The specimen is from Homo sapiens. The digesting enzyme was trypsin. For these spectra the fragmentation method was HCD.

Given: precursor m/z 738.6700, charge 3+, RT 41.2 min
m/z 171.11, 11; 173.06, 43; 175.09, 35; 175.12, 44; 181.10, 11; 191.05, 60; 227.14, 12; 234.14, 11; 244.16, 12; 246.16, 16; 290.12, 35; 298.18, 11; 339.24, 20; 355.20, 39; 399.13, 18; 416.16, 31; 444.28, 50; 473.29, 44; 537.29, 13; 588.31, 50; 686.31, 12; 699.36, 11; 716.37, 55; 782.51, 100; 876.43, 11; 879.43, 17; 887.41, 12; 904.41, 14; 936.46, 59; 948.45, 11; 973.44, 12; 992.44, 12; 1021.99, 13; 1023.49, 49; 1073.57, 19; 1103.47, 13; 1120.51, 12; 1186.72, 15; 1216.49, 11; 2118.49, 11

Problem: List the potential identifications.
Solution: [+43.0058]-ELEDRFASEASGYQDNIAR
Confidence: probable, 90%

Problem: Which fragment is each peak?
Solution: [(936.46, "y8"), (716.37, "y6"), (588.31, "y5"), (1023.49, "y9"), (175.12, "y1"), (473.29, "y4"), (173.06, "b1"), (879.43, "y7"), (246.16, "y2"), (904.41, "b7"), (1103.47, "b9-NH3"), (973.44, "b8-H2O"), (686.31, "b5")]

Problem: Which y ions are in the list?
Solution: y1, y2, y4, y5, y6, y7, y8 and y9.